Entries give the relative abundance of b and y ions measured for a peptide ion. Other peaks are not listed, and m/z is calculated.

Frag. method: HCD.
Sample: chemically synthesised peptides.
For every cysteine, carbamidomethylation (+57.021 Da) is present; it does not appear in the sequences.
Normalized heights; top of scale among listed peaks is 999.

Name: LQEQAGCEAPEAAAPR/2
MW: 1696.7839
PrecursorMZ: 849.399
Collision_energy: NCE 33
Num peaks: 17
175.119 208 y1
242.150 656 b2
272.172 291 y2
343.209 249 y3
371.193 214 b3
414.246 142 y4
485.283 252 y5
499.251 81 b4
570.288 59 b5
711.378 974 y7
782.416 552 y8
911.458 326 y9
1071.489 320 y10
1128.510 999 y11
1199.547 738 y12
1327.606 343 y13
1456.649 421 y14

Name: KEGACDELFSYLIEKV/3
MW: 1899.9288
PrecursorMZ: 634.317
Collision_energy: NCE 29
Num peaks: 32
118.086 110 y1
246.181 420 y2
258.145 142 b2
301.200 42 y5++
315.166 11 b3
331.134 37 b6++
375.224 336 y3
382.731 61 y6++
386.203 82 b4
395.655 159 b7++
426.247 29 y7++
452.197 71 b8++
488.308 577 y4
499.781 89 y8++
525.732 28 b9++
546.234 117 b5
569.248 100 b10++
601.392 515 y5
650.779 53 b11++
661.261 209 b6
707.321 48 b12++
763.863 16 b13++
764.455 352 y6
790.304 999 b7
851.487 774 y7
903.388 873 b8
998.556 490 y8
1050.456 184 b9
1111.640 61 y9
1137.488 119 b10
1300.551 85 b11
1413.635 35 b12

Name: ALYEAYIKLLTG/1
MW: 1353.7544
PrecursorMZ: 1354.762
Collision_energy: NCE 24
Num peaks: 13
477.234 22 b4
531.350 148 y5
548.271 67 b5
644.434 58 y6
711.335 233 b6
807.497 26 y7
824.419 383 b7
878.535 22 y8
952.514 94 b8
1007.577 19 y9
1065.598 696 b9
1178.682 999 b10
1279.730 567 b11

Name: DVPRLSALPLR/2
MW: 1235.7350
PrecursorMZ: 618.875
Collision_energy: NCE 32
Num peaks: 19
175.119 153 y1
215.103 47 b2
288.203 3 y2
385.250 26 y7++
385.256 26 y3
426.751 4 b8++
463.301 7 y8++
475.277 7 b9++
498.340 9 y4
511.827 213 y9++
561.361 999 y10++
569.377 11 y5
581.341 7 b5
656.409 34 y6
668.373 5 b6
739.410 37 b7
769.493 50 y7
852.494 88 b8
1062.631 51 b10

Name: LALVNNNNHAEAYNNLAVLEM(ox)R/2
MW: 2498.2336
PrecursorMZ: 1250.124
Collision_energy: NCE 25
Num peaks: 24
175.119 574 y1
322.154 393 y2
451.197 512 y3
564.281 999 y4
663.349 647 y5
734.387 570 y6
961.514 340 y8
968.487 400 b18++
990.512 647 b9
994.966 453 y17++
1051.987 864 y18++
1061.549 590 b10
1075.556 733 y9
1101.521 347 y19++
1158.063 475 y20++
1190.591 797 b11
1238.620 464 y10
1261.628 325 b12
1309.657 605 y11
1424.692 508 b13
1438.699 411 y12
1509.737 673 y13
1836.899 541 b17
1935.967 490 b18

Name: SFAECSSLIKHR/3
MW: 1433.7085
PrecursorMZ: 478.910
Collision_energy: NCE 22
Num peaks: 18
175.119 14 y1
220.640 1 y3++
235.108 198 b2
306.145 25 b3
312.178 12 y2
377.240 2 y6++
420.756 10 y7++
435.187 2 b4
440.273 10 y3
500.771 79 y8++
553.357 7 y4
565.293 146 y9++
600.811 999 y10++
666.441 1 y5
674.346 21 y11++
753.473 3 y6
840.505 4 y7
1000.536 2 y8

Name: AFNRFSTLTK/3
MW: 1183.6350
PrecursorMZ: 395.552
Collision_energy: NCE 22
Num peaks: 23
147.113 33 y1
181.126 1 y3++
219.113 61 b2
231.650 5 y4++
245.132 16 b4++
248.160 48 y2
275.166 1 y5++
318.666 6 b5++
361.245 23 y3
362.182 8 b6++
412.706 1 b7++
426.751 25 y7++
462.292 43 y4
483.772 999 y8++
489.257 40 b4
519.772 3 b9++
549.324 46 y5
557.306 542 y9++
636.325 6 b5
696.393 13 y6
723.357 7 b6
824.405 8 b7
937.489 1 b8